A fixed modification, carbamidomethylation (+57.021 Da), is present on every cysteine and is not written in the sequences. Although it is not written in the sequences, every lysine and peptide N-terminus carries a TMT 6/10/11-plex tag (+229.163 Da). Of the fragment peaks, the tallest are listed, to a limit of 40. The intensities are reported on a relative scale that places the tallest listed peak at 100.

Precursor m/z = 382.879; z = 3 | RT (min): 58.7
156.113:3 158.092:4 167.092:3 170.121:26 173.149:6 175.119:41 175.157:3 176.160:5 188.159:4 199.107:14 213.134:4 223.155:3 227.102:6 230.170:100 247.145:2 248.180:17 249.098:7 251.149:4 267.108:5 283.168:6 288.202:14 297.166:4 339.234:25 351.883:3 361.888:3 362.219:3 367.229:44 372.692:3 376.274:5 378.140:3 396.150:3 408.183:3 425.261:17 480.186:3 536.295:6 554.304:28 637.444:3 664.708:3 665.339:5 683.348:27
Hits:
1. HPEEHIR | 0.99
Mods: only the fixed ones | Elemental formula: C47[13C]4H80N15[15N]O14 | Theoretical neutral mass: 1145.6144 Da | Matched intensity: 78% | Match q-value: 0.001 | Measured neutral mass: 1145.615 Da
Fragment ions: 158.092 [y1-NH3] | 175.119 [y1] | 199.107 [int PE-CO] | 213.134 [y3++] | 223.155 [int HI-CO] | 227.102 [int PE] | 230.170 [tag ion] | 249.098 [int EH-H2O] | 251.149 [int HI] | 267.108 [int EH] | 288.202 [y2] | 297.166 [b3++] | 339.234 [a1] | 367.229 [b1] | 378.140 [int EEH-H2O] | 396.150 [int EEH] | 425.261 [y3] | 536.295 [y4-H2O] | 554.304 [y4] | 665.339 [y5-H2O] | 683.348 [y5]

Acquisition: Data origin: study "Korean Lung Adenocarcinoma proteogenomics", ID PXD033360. Source organism: Homo sapiens. enzyme=trypsin. The fragmentation method was HCD, and the measurements were made on Q Exactive.